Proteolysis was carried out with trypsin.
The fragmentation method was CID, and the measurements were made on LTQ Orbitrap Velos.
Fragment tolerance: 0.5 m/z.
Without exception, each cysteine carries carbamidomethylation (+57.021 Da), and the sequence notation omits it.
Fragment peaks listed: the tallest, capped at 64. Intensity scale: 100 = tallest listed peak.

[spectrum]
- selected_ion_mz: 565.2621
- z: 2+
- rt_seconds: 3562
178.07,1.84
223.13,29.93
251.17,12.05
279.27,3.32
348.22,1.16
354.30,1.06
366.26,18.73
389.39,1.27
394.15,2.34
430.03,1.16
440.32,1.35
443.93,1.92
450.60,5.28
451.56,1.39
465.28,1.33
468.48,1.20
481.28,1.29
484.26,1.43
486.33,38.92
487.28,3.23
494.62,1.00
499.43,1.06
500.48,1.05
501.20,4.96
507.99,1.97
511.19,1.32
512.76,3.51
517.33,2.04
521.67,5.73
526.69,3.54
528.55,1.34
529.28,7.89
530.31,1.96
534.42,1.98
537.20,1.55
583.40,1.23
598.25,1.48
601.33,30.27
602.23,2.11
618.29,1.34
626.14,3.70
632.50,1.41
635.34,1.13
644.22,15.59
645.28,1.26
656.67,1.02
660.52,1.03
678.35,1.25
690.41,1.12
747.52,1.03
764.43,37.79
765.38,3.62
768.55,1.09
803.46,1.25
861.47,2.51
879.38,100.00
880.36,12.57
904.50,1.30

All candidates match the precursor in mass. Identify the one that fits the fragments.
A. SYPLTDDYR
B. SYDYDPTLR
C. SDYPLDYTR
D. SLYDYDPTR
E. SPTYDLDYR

Answer: B

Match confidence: secure, 99%
Ions assigned: a2 = 223.13; b2 = 251.17; b3 = 366.26; y4 = 486.33; y4 iso1 = 487.28; a4 = 501.20; y8-H2O++ = 512.76; y8++ = 521.67; b4 = 529.28; b4 iso1 = 530.31; y5 = 601.33; y5 iso1 = 602.23; b5-H2O = 626.14; b5 = 644.22; b5 iso1 = 645.28; y6 = 764.43; y6 iso1 = 765.38; y7-H2O = 861.47; y7 = 879.38; y7 iso1 = 880.36